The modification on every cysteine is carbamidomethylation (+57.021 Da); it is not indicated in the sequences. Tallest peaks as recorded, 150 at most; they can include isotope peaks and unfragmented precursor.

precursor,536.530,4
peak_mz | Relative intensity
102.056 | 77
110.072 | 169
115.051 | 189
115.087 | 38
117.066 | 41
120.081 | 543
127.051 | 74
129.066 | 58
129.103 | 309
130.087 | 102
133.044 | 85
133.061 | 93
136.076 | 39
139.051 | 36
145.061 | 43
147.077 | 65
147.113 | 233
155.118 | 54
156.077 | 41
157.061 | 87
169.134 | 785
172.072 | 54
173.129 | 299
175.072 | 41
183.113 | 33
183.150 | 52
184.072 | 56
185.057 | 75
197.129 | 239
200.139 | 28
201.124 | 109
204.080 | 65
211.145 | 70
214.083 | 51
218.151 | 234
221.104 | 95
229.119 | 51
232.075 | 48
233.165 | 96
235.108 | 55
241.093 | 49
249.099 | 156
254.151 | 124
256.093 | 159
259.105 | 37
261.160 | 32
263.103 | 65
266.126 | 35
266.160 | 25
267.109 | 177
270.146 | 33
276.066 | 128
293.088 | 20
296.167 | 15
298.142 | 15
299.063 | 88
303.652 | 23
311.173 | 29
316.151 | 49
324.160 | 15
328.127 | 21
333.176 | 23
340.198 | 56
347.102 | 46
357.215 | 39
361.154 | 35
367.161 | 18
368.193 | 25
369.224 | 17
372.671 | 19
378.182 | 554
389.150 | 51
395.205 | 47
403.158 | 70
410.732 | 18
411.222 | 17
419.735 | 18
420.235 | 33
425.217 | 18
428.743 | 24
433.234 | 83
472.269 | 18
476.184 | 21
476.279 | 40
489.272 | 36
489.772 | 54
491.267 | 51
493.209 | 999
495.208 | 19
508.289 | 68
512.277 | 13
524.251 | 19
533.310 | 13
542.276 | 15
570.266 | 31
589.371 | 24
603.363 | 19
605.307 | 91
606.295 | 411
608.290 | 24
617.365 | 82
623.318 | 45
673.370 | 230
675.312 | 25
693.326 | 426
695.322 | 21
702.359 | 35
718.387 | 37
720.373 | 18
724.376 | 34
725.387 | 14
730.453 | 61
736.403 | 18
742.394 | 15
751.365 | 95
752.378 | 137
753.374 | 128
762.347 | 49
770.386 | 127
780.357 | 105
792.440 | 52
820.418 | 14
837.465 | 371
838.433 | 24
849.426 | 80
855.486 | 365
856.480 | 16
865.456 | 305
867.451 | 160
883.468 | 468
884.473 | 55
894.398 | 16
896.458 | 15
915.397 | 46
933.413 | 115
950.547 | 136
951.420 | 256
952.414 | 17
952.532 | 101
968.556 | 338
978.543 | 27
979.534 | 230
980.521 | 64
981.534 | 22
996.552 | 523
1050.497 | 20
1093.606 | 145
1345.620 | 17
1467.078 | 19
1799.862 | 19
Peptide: EHKLDFILPVGGGSSIDCAK
ID confidence: 99%
Modifications: only the fixed ones | Chemical formula: C94H151N25O30S | Monoisotopic mass: 2142.0779 Da | Explained intensity: 73% | Cleavages seen: 17 of 19 | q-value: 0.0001 | Protein match: Alcohol dehydrogenase iron-type/glycerol dehydrogenase GldA domain-containing protein (HMPREF9195_02382, A0AA87TDX6) | Protein positions: 86-105 | Order not fixed by the main ion series: E1-H2
Matched peaks: 147.113 [y1], 218.151 [y2], 378.182 [y3], 493.209 [y4], 606.295 [y5], 303.652 [y5++], 693.326 [y6], 780.357 [y7], 894.398 [y9], 951.420 [y10], 1050.497 [y11], 267.109 [b2], 395.205 [b3], 508.289 [b4], 623.318 [b5], 770.386 [b6], 883.468 [b7], 996.552 [b8], 1093.606 [b9], 129.103 [y1-H2O], 130.087 [y1-NH3], 200.139 [y2-H2O], 201.124 [y2-NH3], 361.154 [y3-NH3], 476.184 [y4-NH3], 675.312 [y6-H2O], 762.347 [y7-H2O], 933.413 [y10-H2O], 249.099 [b2-H2O], 491.267 [b4-NH3], 605.307 [b5-H2O], 752.378 [b6-H2O], 865.456 [b7-H2O], 433.234 [b7-H2O++], 978.543 [b8-H2O], 979.534 [b8-NH3], 489.772 [b8-H2O++], 673.370 [b13-H2O++], 102.056 [a1], 742.394 [a6], 968.556 [a8], 115.051 [internal GG], 117.066 [internal GS-CO], 127.051 [internal GS-H2O], 145.061 [internal GS], 147.077 [internal SS-CO], 157.061 [internal SS-H2O], 169.134 [internal PV-CO], 172.072 [internal GGG], 175.072 [internal SS], 183.150 [internal LP-CO], 197.129 [internal PV], 204.080 [internal CA-CO], 211.145 [internal LP], 229.119 [internal LD], 232.075 [internal CA], 233.165 [internal FI-CO], 235.108 [internal DF-CO], 254.151 [internal PVG], 259.105 [internal GGGS], 261.160 [internal FI], 263.103 [internal DF], 266.160 [internal HK], 276.066 [internal DC], 298.142 [internal SID-H2O], 311.173 [internal PVGG], 316.151 [internal SID], 347.102 [internal DCA], 357.215 [internal KLD], 368.193 [internal PVGGG], 389.150 [internal IDC], 489.272 [internal LDFI], 110.072 [immonium H], 120.081 [immonium F], 133.044 [immonium C(cam)], 884.473 [b7 iso1]

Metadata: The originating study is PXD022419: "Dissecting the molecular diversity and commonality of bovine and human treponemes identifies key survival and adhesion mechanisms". Sample conditions: organism: Treponema sp. T19; material: cell pellet. The proteins had been digested by trypsin. Acquisition was done on Q Exactive.